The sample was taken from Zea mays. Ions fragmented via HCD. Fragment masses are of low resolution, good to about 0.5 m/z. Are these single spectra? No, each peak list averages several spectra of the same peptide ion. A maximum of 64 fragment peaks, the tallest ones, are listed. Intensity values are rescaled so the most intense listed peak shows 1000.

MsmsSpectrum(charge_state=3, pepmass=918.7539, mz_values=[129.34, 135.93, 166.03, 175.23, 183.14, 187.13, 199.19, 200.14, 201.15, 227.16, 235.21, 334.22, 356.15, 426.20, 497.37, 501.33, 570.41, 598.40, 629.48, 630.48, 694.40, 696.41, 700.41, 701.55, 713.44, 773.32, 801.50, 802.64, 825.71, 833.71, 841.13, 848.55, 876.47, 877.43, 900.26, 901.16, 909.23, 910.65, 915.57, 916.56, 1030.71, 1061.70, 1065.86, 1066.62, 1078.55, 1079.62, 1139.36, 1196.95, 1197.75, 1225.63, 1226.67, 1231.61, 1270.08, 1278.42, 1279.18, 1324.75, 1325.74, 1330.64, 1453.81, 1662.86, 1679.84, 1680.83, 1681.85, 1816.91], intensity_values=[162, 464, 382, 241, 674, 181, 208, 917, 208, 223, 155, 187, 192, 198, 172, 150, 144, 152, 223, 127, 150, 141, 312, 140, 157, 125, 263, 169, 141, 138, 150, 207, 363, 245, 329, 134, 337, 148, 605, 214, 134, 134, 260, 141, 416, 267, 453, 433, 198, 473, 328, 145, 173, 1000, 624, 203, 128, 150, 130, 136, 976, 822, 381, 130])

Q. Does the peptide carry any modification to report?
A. Negative.

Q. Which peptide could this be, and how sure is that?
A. AQYDFAIEHPEEVFYNTAQYYR (almost certain, 99%)

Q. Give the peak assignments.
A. [(175.23, "y1"), (501.33, "y3"), (629.48, "y4"), (700.41, "y5"), (801.50, "y6"), (915.57, "y7"), (1078.55, "y8"), (1225.63, "y9"), (1324.75, "y10"), (1453.81, "y11"), (1679.84, "y13"), (1816.91, "y14"), (909.23, "y14²⁺"), (1065.86, "y17²⁺"), (1139.36, "y18²⁺"), (1196.95, "y19²⁺"), (1278.42, "y20²⁺"), (200.14, "b2"), (696.41, "b6"), (183.14, "b2-NH3"), (701.55, "y5+i"), (802.64, "y6+i"), (916.56, "y7+i"), (1079.62, "y8+i"), (1226.67, "y9+i"), (1325.74, "y10+i"), (1680.83, "y13+i")]